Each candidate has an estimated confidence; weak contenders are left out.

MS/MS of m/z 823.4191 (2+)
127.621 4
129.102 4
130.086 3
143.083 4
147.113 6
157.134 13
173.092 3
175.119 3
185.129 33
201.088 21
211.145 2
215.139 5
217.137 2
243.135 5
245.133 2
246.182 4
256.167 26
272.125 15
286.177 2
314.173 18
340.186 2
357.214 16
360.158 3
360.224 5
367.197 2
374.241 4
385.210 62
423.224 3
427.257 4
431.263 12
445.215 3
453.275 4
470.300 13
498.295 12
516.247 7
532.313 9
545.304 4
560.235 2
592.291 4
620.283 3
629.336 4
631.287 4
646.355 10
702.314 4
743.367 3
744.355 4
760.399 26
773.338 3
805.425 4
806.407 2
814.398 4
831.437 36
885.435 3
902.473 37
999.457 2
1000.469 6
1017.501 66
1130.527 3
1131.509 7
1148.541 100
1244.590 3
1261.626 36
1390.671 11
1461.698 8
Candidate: LAAEIMDAANNTGGAVK
Estimated probability: 0.99
Other possibilities: n/a
Modifications: none | Chemical formula: C68H116N20O25S | Calculated monoisotopic mass: 1644.8141 Da | Precursor error: +5.8 ppm | Bonds covered: 14 of 16 | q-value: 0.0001 | Protein: Small ribosomal subunit protein uS7 (rpsG, A0A1M6LYQ8)
Matched peaks: {"129.102": "y1-H2O", "130.086": "y1-NH3", "143.083": "int. AA", "147.113": "y1", "157.134": "a2", "173.092": "int. AE-CO", "185.129": "b2", "201.088": "int. AE", "215.139": "int. EI-CO", "217.137": "int. IM-CO", "243.135": "int. EI", "245.133": "int. IM", "246.182": "y2", "256.167": "b3", "272.125": "int. AAE", "314.173": "int. AEI", "357.214": "y4-NH3", "360.158": "int. IMD", "367.197": "b4-H2O", "374.241": "y4", "385.210": "b4", "431.263": "y5", "445.215": "int. AEIM", "470.300": "a5", "498.295": "b5", "532.313": "y6", "629.336": "b6", "646.355": "y7", "743.367": "y8-NH3", "760.399": "y8", "831.437": "y9", "902.473": "y10", "1017.501": "y11", "1130.527": "y12-H2O", "1131.509": "y12-NH3", "1148.541": "y12", "1244.590": "y13-NH3", "1261.626": "y13", "1390.671": "y14", "1461.698": "y15"}

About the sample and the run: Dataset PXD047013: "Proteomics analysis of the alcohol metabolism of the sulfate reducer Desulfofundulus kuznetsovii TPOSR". The sample is from Desulfofundulus sp. TPOSR. The sample: strain: TPOSR (DSM 110707); genome: GCF_011393055.1; material: cells; treatment: lactate (20 mM) as electron donor; time: mid-exponential phase. Enzyme used for proteolysis: trypsin. Peptides were fragmented with HCD and the spectra were recorded on Orbitrap Exploris 480.